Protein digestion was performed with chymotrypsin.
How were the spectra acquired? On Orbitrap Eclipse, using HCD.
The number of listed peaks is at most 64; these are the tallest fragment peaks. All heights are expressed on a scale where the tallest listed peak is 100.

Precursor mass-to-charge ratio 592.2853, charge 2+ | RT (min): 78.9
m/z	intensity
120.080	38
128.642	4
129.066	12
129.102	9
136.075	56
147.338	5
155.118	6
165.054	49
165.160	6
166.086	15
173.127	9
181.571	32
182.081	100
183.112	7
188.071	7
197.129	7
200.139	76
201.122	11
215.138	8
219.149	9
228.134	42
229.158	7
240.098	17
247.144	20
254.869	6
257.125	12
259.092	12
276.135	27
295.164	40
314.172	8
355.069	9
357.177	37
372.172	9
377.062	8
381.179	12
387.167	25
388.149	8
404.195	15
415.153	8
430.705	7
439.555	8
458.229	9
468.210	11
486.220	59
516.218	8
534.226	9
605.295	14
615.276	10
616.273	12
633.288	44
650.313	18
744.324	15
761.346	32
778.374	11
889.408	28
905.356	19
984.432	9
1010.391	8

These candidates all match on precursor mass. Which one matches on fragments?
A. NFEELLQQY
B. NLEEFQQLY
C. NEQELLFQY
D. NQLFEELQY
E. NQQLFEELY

B

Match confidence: very high
Peaks accounted for: F immonium at 120.080, Y immonium at 136.075, y1 at 182.081, a2 at 200.139, b2 at 228.134, internal-QQ at 257.125, internal-EE at 259.092, internal-FQ at 276.135, y2 at 295.164, b3 at 357.177, internal-FQQ at 404.195, b4-H2O at 468.210, b4 at 486.220, a5 at 605.295, b5-H2O at 615.276, b5 at 633.288, b6-NH3 at 744.324, b6 at 761.346, b7 at 889.408